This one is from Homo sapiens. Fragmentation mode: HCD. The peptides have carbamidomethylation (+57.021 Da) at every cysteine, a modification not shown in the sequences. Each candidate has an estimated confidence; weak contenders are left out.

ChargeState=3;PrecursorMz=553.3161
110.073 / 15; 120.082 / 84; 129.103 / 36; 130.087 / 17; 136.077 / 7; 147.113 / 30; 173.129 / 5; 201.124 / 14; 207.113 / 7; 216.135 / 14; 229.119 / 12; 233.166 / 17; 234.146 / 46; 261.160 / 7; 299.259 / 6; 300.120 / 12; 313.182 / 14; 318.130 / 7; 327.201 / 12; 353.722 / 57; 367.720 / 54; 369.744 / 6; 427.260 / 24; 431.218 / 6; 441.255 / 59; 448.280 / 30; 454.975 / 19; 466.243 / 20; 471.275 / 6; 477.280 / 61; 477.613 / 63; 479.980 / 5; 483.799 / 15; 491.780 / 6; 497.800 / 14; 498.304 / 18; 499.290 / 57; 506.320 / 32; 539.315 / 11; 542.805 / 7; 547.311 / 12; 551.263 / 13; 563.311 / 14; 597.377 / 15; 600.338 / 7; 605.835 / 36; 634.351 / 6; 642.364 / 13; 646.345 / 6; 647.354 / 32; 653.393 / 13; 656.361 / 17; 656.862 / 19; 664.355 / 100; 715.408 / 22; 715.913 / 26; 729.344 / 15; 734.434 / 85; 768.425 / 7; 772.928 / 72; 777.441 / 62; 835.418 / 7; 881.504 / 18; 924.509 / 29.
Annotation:
ion	m/z
y1 +K	147.113
y2 +S	234.146
y4 +TL	448.280
y5 +D	563.311
y6 +T	664.355
y7 +I	777.441
y8 +F	924.509
b4	498.304
b5 +V	597.377
b6 +H	734.434
b6 2+	367.720
b7 +F	881.504
b7 2+	441.255
b8 2+ +I	497.800
b10 2+ +TD	605.835
b11 2+ +T	656.361
y1-H2O	129.103
y1-NH3	130.087
y2-H2O	216.135
y6-H2O	646.345
b9-H2O 2+	539.315
b11-H2O 2+	647.354
precursor-H2O 3+	547.311
int LS-CO	173.129
int LS	201.124
int FI-CO	233.166
int FI	261.160
int TDT-H2O	300.120
int TDT	318.130
int ITDT	431.218
imm. H	110.073
imm. F	120.082
b11 2+ M+1	656.862
Possible peptides:
- QLQKVHFITDTLSK | 99%
Chemical formula: C75H124N20O22 | Mass error: +4.0 ppm | Cleavages seen: 10 of 13 | Source protein: DNA polymerase beta (POLB, P06746) | Position in protein: 217-230 | Taxon: Homo sapiens | Measured neutral mass: 1656.926 Da | Residues the ladder does not order: Q1-K4